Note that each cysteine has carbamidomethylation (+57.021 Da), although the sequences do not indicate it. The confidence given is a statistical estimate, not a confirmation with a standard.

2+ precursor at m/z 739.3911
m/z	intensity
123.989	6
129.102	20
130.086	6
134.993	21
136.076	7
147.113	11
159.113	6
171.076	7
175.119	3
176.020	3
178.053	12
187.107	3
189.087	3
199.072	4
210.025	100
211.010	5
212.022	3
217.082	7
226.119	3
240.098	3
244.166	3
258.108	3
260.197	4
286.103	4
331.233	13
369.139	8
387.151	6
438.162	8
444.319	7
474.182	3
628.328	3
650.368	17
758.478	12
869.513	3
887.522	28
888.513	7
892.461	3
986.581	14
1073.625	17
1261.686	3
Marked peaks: y8 (887.522); y1-H2O (129.102); y10 (1073.625); y9 (986.581); y3 (331.233); y7 (758.478); y1 (147.113); y4 (444.319); b2 (217.082); b4-H2O (387.151); y1-NH3 (130.086); y2 (260.197); b3-H2O (286.103); b2-H2O (199.072); a2 (189.087); y12 (1261.686); b5-H2O (474.182); y8-H2O (869.513)
Candidate peptides:
1. ESSTSVESQVIALK, 99%
Elemental formula: C62H108N16O25
Calculated mass: 1476.7672 Da
Mass error: +0.3 ppm
Cleavages seen: 9 of 13
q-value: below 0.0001
Source protein: Protein smoothened (smo, P91682)
Measured neutral mass: 1476.768 Da
Order taken from the database: E1-S2, S3-T4, S8-V10

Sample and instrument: Sample organism: Drosophila melanogaster. Co-immunoprecipitation mass spectrometry was used to find endogenous interactors of the Drosophila adiponectin receptor (AdipoR). Myc-tagged AdipoR was pulled down with anti-Myc beads from larvae that express it ubiquitously. Wild-type larvae and larvae expressing an unrelated Myc-tagged seven-pass membrane protein (Smo-myc) served as negative controls, and co-expression with human adiponectin served as a positive control, each in triplicate. Conditions of this sample: material: whole larvae lysate; extract: anti-Myc immunoprecipitation. Proteins were cut into peptides with trypsin. Data were collected on Q Exactive.